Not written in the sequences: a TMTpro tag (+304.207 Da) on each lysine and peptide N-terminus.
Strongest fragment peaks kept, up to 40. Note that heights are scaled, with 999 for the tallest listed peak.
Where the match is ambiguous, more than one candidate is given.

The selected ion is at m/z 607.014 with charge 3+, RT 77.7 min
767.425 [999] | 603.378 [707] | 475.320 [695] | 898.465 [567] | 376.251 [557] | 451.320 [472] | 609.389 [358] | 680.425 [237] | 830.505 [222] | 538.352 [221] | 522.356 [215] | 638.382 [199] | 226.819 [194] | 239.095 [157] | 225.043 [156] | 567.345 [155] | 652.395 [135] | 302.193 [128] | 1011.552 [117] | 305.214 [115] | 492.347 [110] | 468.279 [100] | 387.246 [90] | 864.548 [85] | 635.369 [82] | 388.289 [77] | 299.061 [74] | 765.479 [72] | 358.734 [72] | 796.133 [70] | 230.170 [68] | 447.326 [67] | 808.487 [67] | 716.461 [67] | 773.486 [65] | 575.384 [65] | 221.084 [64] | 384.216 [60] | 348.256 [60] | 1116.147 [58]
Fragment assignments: 451.320: y1 +K, 522.356: y2 +A, 609.389: y3 +S, 680.425: y4 +A, 808.487: y5 +Q, 468.279: b1 +Y, 567.345: b2 +V, 638.382: b3 +A, 767.425: b4 +E, 898.465: b5 +M, 1011.552: b6 +L, 305.214: intact tag
First choice: YVAEMLQASAK
Match confidence: very strong
Competing matches: none found
Elemental formula: C69[13C]14H137N15[15N]4O23S | Calculated monoisotopic mass: 1818.0207 Da | Explained intensity: 45% | Bond coverage: 10 of 10 | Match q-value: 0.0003 | Protein's organism: Bdellovibrio bacteriovorus

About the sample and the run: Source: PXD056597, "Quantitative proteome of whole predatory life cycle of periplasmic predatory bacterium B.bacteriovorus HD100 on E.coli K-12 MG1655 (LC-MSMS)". The sample was sourced from Bdellovibrio bacteriovorus HD100. Experimental condition: strain: HD100 and K-12 MG1655; material: cell pellet; genotype: wild type; medium: Ca/HEPES buffer. Digestion protease: trypsin. The experiment used Orbitrap Fusion Lumos as its mass spectrometer.